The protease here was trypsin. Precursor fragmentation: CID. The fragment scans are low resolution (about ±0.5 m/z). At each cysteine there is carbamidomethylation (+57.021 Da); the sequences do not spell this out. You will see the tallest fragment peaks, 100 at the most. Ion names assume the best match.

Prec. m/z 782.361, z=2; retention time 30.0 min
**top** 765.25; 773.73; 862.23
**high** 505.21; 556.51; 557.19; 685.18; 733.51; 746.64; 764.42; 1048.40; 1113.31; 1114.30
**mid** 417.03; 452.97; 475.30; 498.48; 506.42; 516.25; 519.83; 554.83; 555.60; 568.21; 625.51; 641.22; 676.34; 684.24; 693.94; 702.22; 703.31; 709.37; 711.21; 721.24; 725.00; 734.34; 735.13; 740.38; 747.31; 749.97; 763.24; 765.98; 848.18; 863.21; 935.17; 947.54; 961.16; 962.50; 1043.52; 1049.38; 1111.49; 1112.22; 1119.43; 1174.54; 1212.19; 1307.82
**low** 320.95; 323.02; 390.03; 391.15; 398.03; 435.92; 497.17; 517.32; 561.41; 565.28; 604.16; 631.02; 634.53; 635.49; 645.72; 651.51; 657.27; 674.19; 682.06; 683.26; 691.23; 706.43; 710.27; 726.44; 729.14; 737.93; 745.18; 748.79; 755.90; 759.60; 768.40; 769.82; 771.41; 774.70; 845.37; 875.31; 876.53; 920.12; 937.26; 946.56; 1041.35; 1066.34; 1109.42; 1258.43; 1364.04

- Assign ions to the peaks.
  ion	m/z
y3	390.03
y4	505.21
b5	516.25
b5+i	517.32
y5	604.16
b7-18	684.24
b7	702.22
b7+i	703.31
y6	733.51
y6+i	734.34
precursor-18(2+)	773.73
y7	862.23
y7+i	863.21
b10-18	1041.35
y9	1048.40
y9+i	1049.38
y10	1119.43
b11	1174.54

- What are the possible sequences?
  1. VTDEASVEEVDTNR - 0.99

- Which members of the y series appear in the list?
  y3, y4, y5, y6, y7, y9 and y10.

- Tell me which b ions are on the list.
  b5, b7 and b11.

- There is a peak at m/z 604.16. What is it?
  m/z 604.16: y5, the last 5 residues (VDTNR), charge 1+.